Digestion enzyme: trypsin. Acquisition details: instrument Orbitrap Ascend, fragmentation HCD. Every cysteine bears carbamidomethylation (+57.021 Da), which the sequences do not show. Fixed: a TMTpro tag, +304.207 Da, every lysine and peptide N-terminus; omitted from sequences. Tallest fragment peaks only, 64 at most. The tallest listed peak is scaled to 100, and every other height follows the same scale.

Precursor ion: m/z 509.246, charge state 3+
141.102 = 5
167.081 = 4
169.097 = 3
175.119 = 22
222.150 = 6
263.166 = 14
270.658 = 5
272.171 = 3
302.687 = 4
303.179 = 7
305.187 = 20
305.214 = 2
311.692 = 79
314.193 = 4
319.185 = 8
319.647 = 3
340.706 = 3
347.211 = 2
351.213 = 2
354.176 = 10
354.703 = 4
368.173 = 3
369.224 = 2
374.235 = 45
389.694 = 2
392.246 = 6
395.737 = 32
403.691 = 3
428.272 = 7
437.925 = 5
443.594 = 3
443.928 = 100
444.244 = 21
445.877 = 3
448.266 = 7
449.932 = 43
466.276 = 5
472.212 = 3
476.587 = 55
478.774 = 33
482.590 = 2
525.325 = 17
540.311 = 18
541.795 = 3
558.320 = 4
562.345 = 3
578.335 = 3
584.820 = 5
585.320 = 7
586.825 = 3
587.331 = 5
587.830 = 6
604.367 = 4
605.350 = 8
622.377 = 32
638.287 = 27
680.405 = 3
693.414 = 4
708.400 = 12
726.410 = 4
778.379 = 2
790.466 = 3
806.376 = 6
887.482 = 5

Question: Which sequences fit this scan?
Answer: S[+79.9663]PS[+79.9663]PAPPPRR, 99%

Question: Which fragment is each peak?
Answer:
y1 175.119
y3 428.272
y4 525.325
y4²⁺ 263.166
y5 622.377
y5²⁺ 311.692
y6 693.414
y6²⁺ 347.211
y7 790.466
y7²⁺ 395.737
b1 472.212
y2-NH3 314.193
y5-NH3 605.350
y5-NH3²⁺ 303.179
y9-H3PO4²⁺ 478.774
b3-H3PO4 638.287
b5-H3PO4 806.376
parent-H3PO4³⁺ 476.587
internal PA-CO 141.102
internal PA 169.097
internal PPR 351.213
internal PPPR 448.266
tag ion 305.214

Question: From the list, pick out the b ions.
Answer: b1.